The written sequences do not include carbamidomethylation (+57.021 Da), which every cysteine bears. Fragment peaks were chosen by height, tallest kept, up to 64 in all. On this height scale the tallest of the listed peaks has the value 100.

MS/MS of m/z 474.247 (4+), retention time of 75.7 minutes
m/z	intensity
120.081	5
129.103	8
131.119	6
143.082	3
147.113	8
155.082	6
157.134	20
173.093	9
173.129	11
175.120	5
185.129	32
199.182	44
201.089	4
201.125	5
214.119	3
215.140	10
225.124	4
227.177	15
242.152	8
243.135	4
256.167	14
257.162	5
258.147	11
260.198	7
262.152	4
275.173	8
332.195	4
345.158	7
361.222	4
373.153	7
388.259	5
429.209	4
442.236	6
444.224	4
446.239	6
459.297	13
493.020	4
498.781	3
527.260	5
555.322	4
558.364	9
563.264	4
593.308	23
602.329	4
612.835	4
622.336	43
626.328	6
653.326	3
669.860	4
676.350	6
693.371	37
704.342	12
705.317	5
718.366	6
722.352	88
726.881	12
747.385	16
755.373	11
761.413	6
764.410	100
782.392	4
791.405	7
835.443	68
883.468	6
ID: LQAENNDLLKEVHDQK (prob. 90%)
Mods: none
Bond coverage: 13 of 15
Source protein: Paramyosin (unc-15, P10567)
Location: 207-222
Species: Caenorhabditis elegans
Precursor neutral mass: 1892.959 Da
Residues whose order the peaks leave open: L1-Q2, H13-D14
Fragment assignments: 129.103 (y1-H2O), 147.113 (y1), 225.124 (b2-NH3), 242.152 (b2), 257.162 (y2-H2O), 258.147 (y2-NH3), 275.173 (y2), 442.236 (b4), 498.781 (y8^2), 527.260 (y4), 555.322 (y9^2), 612.835 (y10^2), 626.328 (y5), 669.860 (y11^2), 718.366 (y12-NH3^2), 726.881 (y12^2), 755.373 (y6), 782.392 (y13-H2O^2), 791.405 (y13^2), 883.468 (y7)
Probably co-isolated: LAAAFNVSR, charge 2, m/z 474.77; its peaks: 175.120 (y1), 185.129 (b2), 256.167 (b3), 262.152 (y2), 361.222 (y3), 622.336 (y5), 693.371 (y6), 764.410 (y7), 835.443 (y8)

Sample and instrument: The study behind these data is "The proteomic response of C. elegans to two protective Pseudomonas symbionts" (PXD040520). Species of origin: Caenorhabditis elegans. Conditions of this sample: material: whole body; genotype: wild type; treatment: Pseudomonas lurida MYb11; time: 12 h post L4 (young adult); medium: peptone-free medium plates. The sample was digested using trypsin. Instrument and fragmentation method: Orbitrap Fusion Lumos, HCD.